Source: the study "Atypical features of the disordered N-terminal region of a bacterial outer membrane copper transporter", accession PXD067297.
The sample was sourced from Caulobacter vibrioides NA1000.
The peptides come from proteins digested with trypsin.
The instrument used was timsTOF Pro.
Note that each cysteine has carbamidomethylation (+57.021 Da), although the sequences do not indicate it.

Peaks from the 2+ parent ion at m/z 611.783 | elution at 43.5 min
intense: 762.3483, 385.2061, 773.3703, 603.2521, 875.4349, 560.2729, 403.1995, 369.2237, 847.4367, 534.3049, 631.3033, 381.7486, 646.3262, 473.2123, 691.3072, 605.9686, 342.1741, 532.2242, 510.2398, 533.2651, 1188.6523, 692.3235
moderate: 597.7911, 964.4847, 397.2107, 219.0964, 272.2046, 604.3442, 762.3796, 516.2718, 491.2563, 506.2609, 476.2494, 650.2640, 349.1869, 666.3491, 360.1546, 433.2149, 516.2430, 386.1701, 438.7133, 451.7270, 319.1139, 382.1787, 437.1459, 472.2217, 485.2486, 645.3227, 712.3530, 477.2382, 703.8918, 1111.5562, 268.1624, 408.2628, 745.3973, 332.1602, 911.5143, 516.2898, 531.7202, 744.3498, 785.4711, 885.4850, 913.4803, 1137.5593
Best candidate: MDLPAYAIEAE
P(correct): 99%
Calculated mass: 1221.5587 Da
Matched intensity: 18%
Backbone bonds with an ion: 5 of 10
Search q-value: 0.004
Precursor neutral mass: 1221.551 Da
Specificity: one end was not made by the enzyme
Peak labels: y2 (219.0964), a3 (332.1602), b3 (360.1546), b5-H2O (510.2398), b6 (691.3072), b7-H2O (744.3498), b7 (762.3483), a8 (847.4367), b8 (875.4349)